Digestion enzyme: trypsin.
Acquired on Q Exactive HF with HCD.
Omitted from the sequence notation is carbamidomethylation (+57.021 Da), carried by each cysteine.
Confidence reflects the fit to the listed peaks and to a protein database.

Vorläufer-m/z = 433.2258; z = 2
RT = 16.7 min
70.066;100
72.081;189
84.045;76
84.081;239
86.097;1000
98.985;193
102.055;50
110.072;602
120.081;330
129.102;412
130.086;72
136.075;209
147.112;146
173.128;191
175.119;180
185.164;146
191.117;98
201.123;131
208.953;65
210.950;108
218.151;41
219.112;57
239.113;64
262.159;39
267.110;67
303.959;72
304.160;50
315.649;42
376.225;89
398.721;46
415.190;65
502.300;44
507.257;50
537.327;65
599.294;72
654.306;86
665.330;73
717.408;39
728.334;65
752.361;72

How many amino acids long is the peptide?
A total of 9 residues.

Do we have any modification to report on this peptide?
No.

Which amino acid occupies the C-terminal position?
K = lysine.

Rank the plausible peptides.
{"LSSAMSAAK": "firm"}

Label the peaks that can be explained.
84.081  immonium K-NH3
86.097  immonium L/I
129.102  y(1)-H2O+
130.086  y(1)-NH3+
147.112  y(1)+
173.128  a(2)+
201.123  b(2)+
218.151  y(2)+
376.225  y(4)+
507.257  y(5)+
665.330  y(7)+
752.361  y(8)+

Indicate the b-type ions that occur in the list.
b2.